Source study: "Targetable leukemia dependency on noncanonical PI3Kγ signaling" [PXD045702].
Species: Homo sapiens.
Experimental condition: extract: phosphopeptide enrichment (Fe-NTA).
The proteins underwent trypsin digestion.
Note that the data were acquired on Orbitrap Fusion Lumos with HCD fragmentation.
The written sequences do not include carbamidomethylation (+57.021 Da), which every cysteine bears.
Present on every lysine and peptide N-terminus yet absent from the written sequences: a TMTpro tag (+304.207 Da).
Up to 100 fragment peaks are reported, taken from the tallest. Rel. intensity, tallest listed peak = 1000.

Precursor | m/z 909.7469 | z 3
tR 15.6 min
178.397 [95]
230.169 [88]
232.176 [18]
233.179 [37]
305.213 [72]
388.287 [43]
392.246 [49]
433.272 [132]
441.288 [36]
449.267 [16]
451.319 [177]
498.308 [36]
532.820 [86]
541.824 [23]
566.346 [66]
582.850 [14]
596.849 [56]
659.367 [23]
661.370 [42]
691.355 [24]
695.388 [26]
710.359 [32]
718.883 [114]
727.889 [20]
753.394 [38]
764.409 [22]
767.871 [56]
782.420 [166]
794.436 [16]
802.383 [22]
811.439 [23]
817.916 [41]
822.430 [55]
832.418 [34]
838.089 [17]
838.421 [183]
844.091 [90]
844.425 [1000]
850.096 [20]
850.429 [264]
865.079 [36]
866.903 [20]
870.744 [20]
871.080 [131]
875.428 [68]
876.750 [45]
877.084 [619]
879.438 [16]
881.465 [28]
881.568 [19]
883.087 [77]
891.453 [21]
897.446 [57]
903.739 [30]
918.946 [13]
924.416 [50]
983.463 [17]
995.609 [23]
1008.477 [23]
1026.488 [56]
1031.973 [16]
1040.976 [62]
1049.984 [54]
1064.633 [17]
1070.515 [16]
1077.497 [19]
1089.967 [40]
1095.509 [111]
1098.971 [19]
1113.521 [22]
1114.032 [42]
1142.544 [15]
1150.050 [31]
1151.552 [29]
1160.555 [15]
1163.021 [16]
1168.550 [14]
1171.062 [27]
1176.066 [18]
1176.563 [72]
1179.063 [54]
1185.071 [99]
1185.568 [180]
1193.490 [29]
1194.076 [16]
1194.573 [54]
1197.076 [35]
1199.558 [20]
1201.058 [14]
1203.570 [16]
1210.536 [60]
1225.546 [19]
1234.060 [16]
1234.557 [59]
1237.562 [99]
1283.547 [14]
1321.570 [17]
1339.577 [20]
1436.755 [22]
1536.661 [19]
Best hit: SGKNS[Phospho]QEDS[Phospho]EDSEDK - 0.99
Modified residues: phosphorylation on S5 and phosphorylation on S9; Molecular formula: C86[13C]21H176N22[15N]6O49P2; Monoisotopic mass: 2726.2143 Da; Explained intensity: 37%; Cleavages seen: 12 of 14; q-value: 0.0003; Protein match: Nuclear ubiquitous casein and cyclin-dependent kinase substrate 1 (NUCKS1, Q9H1E3); Position in protein: 50-64; Species: Homo sapiens; Precursor neutral mass: 2726.219 Da; Order not fixed by the main ion series: S5-E7
Labelled peaks: y1 451.319, y2 566.346, y3 695.388, y4 782.420, y5 897.446, y6 1026.488, y7 1193.490, b1 392.246, b2 449.267, b3 881.568, b3++ 441.288, b4 995.609, b4++ 498.308, b7++ 710.359, b8++ 767.871, y4-H2O 764.409, y5-H2O 879.438, y6-H2O 1008.477, y7-H3PO4 1095.509, y8-H3PO4 1210.536, y9-H3PO4 1339.577, b5-H3PO4 1064.633, b5-H3PO4++ 532.820, b6-H3PO4++ 596.849, b7-H3PO4++ 661.370, b8-H3PO4 1436.755, b8-H3PO4++ 718.883, b9-H3PO4++ 802.383, b10-H3PO4++ 866.903, b11-H3PO4++ 924.416, b14-H3PO4++ 1089.967, p-H3PO4+++ 877.084, p-H2O+++ 903.739, cleaved tag 305.213